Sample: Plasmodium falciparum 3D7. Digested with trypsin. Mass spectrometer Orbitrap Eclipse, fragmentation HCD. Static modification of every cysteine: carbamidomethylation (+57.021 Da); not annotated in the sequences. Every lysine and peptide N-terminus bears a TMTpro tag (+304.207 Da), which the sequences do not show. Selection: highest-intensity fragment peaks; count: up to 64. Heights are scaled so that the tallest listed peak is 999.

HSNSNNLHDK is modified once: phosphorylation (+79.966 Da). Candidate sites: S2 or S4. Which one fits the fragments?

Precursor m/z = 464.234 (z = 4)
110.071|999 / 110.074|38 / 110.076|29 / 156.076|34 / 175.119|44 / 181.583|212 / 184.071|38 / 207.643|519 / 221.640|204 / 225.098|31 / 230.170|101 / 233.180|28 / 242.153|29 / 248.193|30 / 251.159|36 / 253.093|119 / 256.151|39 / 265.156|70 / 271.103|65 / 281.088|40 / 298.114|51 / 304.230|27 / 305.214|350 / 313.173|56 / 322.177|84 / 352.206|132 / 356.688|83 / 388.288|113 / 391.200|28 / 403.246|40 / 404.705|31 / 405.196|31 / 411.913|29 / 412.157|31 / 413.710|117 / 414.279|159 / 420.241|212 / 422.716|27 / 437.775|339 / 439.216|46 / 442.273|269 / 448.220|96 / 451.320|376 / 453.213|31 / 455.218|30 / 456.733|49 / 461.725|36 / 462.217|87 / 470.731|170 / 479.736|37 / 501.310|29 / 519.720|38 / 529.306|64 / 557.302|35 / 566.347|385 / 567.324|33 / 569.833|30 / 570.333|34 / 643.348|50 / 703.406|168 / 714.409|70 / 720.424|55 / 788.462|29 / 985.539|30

The ion evidence from b2^2 at 265.156, b3^2 at 322.177 and b2 at 529.306 matches a modified S4 and not a modification on S2. The modification lies on S4, hence HSNS(+79.97)NNLHDK.

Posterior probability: 0.99
Peak annotations:
y1: 451.320
y2: 566.347
y3: 703.406
y3^2: 352.206
b1: 442.273
b1^2: 221.640
b2: 529.306
b2^2: 265.156
b3: 643.348
b3^2: 322.177
b6^2: 519.720
y7-H3PO4^2: 557.302
b2-H2O^2: 256.151
b3-H2O^2: 313.173
b4-H3PO4^2: 356.688
b5-H3PO4^2: 413.710
b6-H3PO4^2: 470.731
a1: 414.279
a2: 501.310
HD-CO internal: 225.098
HD internal: 253.093
immonium H: 110.071
tag ion: 305.214